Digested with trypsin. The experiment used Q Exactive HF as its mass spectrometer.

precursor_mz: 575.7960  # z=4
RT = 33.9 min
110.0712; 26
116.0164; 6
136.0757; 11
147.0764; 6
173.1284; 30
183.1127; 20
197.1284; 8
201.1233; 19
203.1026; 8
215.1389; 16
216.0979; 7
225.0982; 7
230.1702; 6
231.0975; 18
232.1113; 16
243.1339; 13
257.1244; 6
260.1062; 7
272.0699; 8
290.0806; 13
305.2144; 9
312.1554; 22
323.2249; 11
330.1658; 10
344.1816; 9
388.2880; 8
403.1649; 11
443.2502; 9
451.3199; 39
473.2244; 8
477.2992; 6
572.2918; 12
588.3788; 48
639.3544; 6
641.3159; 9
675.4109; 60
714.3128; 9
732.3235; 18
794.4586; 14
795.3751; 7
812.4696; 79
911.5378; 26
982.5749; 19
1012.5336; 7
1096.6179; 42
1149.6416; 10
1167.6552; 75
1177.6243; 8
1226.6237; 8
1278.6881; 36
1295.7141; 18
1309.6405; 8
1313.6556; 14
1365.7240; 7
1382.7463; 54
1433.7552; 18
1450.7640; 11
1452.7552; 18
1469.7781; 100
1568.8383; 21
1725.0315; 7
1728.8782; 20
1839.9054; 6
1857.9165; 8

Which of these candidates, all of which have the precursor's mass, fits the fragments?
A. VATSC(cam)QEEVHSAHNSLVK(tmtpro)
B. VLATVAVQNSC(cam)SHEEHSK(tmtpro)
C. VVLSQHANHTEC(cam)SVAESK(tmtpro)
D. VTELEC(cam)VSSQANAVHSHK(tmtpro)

(D)
Matched b and y ions: 1 for A, 2 for B, 1 for C and 19 for D.

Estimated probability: 0.99
What each peak is:
110.0712: immonium H
173.1284: a2
183.1127: b2-H2O
201.1233: b2
203.1026: int TE-CO
215.1389: int EL-CO
216.0979: int SQ
225.0982: int HS
231.0975: int TE
232.1113: int C(cam)V-CO
243.1339: int EL
257.1244: int ANA
260.1062: int C(cam)V
272.0699: int EC(cam)-H2O
290.0806: int EC(cam)
305.2144: intact tag
312.1554: b3-H2O
330.1658: b3
344.1816: int TEL
403.1649: int LEC(cam)
443.2502: b4
451.3199: y1
473.2244: int TELE
572.2918: b5
588.3788: y2
639.3544: y9-H2O^2+
675.4109: y3
714.3128: b6-H2O
732.3235: b6
794.4586: y4-H2O
812.4696: y4
911.5378: y5
982.5749: y6
1096.6179: y7
1149.6416: y8-H2O
1167.6552: y8
1278.6881: y9-NH3
1295.7141: y9
1365.7240: y10-NH3
1382.7463: y10
1452.7552: y11-NH3
1469.7781: y11
1568.8383: y12
1728.8782: y13
1839.9054: y14-H2O
1857.9165: y14